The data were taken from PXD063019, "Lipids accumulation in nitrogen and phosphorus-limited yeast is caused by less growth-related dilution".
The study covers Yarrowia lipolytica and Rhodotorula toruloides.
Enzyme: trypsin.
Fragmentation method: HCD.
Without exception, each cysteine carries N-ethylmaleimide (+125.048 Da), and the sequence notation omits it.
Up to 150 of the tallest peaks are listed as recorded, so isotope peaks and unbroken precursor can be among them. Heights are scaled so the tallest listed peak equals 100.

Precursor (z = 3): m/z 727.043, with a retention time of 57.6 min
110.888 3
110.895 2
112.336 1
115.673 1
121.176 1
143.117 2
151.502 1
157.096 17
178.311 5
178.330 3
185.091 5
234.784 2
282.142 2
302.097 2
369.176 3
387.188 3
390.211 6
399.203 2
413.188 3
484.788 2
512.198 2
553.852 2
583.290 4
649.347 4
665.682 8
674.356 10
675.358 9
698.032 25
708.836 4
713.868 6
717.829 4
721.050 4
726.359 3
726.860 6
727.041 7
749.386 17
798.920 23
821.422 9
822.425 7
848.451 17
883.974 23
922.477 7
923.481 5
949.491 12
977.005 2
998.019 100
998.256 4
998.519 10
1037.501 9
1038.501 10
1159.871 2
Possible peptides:
- SPPMAVVAEAEEPVSRPGSIR | fairly confident
Chemical formula: C93H155N27O31S; Monoisotopic mass: 2178.1103 Da; Matched intensity: 68%; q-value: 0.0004; Precursor neutral mass: 2178.107 Da
Fragment matches: 157.096 = a2; 185.091 = b2; 282.142 = b3; 399.203 = internal PMAV; 413.188 = b4; 484.788 = y9++; 583.290 = b6; 649.347 = y12++; 665.682 = y19+++; 698.032 = y20+++; 713.868 = y13++; 727.041 = prec+++; 749.386 = y14++; 798.920 = y15++; 848.451 = y16++; 883.974 = y17++; 949.491 = y18++; 998.019 = y19++; 998.519 = y19++ isotope